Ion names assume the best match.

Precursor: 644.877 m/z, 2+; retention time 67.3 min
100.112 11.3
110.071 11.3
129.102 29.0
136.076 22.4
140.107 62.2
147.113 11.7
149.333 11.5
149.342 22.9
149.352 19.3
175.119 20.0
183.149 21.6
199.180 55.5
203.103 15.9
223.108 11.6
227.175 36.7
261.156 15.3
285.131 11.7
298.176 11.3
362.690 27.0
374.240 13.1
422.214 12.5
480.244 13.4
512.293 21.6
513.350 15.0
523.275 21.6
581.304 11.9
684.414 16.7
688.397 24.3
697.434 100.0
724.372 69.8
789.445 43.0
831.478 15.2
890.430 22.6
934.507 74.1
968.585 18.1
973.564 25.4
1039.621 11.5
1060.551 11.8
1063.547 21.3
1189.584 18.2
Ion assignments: 129.102: y1-H2O; 147.113: y1; 203.103: b2; 261.156: y2; 298.176: b3-H2O; 374.240: y3; 688.397: y7; 789.445: y8; 973.564: y9
Sequences that fit:
1. TTIK(prop)TGASVLNK: highly likely, 90%
Molecular formula: C56H101N15O19
Monoisotopic mass: 1287.7398 Da
Explained intensity: 19%
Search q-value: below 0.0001
Protein match: ATP-dependent RNA helicase DDX1 (DDX1, Q92499)
Protein's organism: Homo sapiens
Observed mass: 1287.739 Da
Order not fixed by the main ion series: G6-V9

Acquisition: Species in the dataset: Escherichia coli and Homo sapiens. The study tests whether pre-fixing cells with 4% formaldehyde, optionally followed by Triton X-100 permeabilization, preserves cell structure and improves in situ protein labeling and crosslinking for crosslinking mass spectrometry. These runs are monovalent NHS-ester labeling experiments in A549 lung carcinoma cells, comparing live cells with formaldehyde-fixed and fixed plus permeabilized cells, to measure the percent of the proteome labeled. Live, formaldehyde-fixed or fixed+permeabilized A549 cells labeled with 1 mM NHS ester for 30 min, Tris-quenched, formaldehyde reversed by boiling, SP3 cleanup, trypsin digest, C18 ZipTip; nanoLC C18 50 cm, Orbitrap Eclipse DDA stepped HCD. Sample conditions: strain: A549; material: cells; treatment: 4% formaldehyde fixation; dose: 1 mM labeling reagent; time: 30 min labeling; medium: Ham's F-12K with 10% FBS. The sample was digested using trypsin. Measured on Orbitrap Eclipse (HCD).